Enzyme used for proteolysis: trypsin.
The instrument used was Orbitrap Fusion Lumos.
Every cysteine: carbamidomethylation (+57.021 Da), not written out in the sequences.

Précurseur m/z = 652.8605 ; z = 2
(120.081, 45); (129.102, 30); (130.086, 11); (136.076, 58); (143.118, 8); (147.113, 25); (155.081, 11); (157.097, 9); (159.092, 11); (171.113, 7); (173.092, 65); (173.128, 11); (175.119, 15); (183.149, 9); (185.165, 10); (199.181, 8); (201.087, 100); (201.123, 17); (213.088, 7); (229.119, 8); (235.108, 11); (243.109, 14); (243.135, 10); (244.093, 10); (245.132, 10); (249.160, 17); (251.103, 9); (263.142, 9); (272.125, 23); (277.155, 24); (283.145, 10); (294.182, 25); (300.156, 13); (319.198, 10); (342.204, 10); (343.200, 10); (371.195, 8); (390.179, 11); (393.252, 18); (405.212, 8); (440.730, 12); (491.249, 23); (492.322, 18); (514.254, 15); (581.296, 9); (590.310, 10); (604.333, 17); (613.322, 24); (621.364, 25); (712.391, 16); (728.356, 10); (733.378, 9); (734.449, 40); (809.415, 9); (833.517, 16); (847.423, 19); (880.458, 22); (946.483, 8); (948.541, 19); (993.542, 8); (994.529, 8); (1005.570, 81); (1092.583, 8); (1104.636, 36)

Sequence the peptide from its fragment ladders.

The neutral mass calculated from the precursor m/z 652.8605 and charge 2+ is 1303.706 Da.

From a start of water plus a proton (19.018), the y ions read from the C-terminal end:
y1 147.113: +128.095 = K
y2 294.182: +147.069 = F
y3 393.252: +99.070 = V
y4 492.322: +99.070 = V
y5 621.364: +129.042 = E
y6 734.449: +113.085 = L/I
y7 833.517: +99.068 = V
y8 948.541: +115.024 = D
y9 1005.570: +57.029 = G
y10 1104.636: +99.066 = V
From the end of the y ladder to the whole peptide (MH+): 200.08 = a gap that may be A + E (this step gives no order)

We read the b series from the N-terminus, starting from a proton (1.007):
b2 201.087: +200.080 = a gap that may be A + E (this step gives no order)
b3 300.156: +99.069 = V

Sequence with mass gaps: [200.080 Da]VGDVLEVVFK. Leu and Ile weigh the same, so both are written L.

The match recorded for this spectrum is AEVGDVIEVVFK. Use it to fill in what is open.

- AE: calculated 200.080, observed 200.080
Whole peptide: calculated 1303.702 Da, measured 1303.706.

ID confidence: 0.99
Peak identities: 120.081: imm F, 129.102: y1-H2O, 130.086: y1-NH3, 147.113: y1, 157.097: int(VG), 173.092: a2, 201.087: b2, 201.123: int(EV-CO), 229.119: int(EV), 243.135: int(IE), 272.125: int(VGD), 277.155: y2-NH3, 294.182: y2, 300.156: b3, 342.204: int(VIE), 371.195: int(VGDV), 393.252: y3, 492.322: y4, 604.333: y5-NH3, 621.364: y5, 734.449: y6, 833.517: y7, 948.541: y8, 1005.570: y9, 1104.636: y10